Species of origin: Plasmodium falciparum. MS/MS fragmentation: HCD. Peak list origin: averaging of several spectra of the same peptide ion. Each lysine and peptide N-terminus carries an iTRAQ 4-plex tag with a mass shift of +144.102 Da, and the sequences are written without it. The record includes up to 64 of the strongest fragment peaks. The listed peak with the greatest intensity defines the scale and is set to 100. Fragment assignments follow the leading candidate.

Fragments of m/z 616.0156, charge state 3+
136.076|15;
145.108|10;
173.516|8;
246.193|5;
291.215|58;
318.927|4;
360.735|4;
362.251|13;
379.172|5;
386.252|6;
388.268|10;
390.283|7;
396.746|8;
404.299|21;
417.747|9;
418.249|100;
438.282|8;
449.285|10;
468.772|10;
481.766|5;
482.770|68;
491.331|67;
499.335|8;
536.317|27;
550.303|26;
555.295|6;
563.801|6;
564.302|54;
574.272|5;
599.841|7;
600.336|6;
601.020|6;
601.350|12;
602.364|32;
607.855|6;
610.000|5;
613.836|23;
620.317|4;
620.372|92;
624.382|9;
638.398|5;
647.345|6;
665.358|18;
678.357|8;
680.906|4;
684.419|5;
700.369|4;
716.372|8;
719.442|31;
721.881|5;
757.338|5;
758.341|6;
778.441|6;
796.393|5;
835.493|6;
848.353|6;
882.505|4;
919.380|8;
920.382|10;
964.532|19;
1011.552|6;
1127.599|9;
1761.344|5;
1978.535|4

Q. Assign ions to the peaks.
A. 291.215 y(1), 404.299 y(2), 491.331 y(3), 620.372 y(4), 719.442 y(5), 882.505 y(6), 1011.552 y(7), 360.735 b(4)²⁺, 835.493 b(5), 418.249 b(5)²⁺, 964.532 b(6), 482.770 b(6)²⁺, 1127.599 b(7), 564.302 b(7)²⁺, 613.836 b(8)²⁺, 678.357 b(9)²⁺, 602.364 y(4)-H2O, 555.295 b(7)-H2O²⁺, 136.076 immonium Y, 145.108 whole tag

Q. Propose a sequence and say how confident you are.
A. KVFGDEYVESLK - 99%